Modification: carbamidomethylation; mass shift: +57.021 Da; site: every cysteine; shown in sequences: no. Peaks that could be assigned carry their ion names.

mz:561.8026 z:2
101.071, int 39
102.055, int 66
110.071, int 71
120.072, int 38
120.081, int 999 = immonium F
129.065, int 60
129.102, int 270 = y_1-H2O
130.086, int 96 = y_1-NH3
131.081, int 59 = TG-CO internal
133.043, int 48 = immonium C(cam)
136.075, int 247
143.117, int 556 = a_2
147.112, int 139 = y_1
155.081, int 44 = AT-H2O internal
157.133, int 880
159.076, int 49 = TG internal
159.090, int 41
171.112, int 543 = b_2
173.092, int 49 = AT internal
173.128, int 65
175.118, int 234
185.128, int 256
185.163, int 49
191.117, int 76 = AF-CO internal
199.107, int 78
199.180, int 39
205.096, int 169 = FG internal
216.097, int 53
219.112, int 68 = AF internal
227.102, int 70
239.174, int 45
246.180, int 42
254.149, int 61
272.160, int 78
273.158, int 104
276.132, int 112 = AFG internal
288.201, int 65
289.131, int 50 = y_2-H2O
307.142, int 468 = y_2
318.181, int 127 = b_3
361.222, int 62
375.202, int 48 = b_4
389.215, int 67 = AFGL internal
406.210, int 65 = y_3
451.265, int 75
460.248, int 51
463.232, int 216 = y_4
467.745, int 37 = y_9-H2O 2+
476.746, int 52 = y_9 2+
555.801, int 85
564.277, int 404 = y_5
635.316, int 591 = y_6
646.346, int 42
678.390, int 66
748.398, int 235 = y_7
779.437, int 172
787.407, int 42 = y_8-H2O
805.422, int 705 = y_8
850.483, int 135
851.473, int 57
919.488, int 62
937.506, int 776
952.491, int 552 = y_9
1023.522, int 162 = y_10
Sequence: VAFGLATGVCK
Chance of being right: 99%
Modified residues: only the fixed ones | Chemical formula: C50H83N13O14S | Mass error: +0.3 ppm | Explained intensity: 62% | Cleavages seen: 10 of 10 | Residues whose order the peaks leave open: none
Probably co-isolated: AISATNLYLR [z=2] - y_1 = 175.118, b_2 = 185.128, b_3 = 272.160, y_2 = 288.201, y_3 = 451.265, y_5 = 678.390, y_6 = 779.437, y_8 = 937.506

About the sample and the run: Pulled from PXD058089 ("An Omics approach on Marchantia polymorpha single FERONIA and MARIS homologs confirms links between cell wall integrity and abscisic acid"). The origin of the sample is Marchantia polymorpha. Sample conditions: run type: fraction series; material: thallus with rhizoids; pooled conditions: Tak-1, Tak-2, Mpfer-1, Mpmri-1; extract: strong cation exchange fractionation; fraction: SCX fraction 8. The protease here was trypsin. For these measurements the instrument was Q Exactive Plus and fragmentation was done by HCD.